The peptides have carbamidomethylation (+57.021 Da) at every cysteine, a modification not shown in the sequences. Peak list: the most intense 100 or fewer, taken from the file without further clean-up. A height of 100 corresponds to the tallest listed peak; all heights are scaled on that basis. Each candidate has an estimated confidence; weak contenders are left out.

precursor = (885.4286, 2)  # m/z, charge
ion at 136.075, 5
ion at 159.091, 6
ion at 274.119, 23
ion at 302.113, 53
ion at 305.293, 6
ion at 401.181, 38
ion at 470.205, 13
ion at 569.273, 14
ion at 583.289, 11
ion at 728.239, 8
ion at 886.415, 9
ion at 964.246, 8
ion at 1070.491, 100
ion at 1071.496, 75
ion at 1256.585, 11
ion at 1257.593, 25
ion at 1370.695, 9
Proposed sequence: DWVISVPGYYTDAQR [0.90]
Modified residues: none
Chemical formula: C81H116N20O25
Error: +0.3 ppm
Intensity explained: 78%
Bond coverage: 4 of 14
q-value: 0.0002
Neutral mass: 1768.843 Da
Order taken from the database: D1-W2, S5-V6, P7-R15
Marked peaks: immonium Y 136.075 | immonium W 159.091 | a2 274.119 | b2 302.113 | b3 401.181 | b5-H2O 583.289 | y9 1070.491 | y9 13C 1071.496 | y11 1256.585

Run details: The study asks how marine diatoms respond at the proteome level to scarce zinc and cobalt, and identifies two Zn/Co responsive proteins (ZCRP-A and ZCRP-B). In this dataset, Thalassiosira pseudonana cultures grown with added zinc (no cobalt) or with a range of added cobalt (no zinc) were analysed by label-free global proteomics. Conditions of this sample: organism: Thalassiosira pseudonana; strain: CCMP1335; material: whole cells; treatment: zinc added (no cobalt); time: log phase; medium: EDTA-buffered trace metal seawater medium. Proteins were subjected to digestion with trypsin. Acquisition instrument: Q Exactive.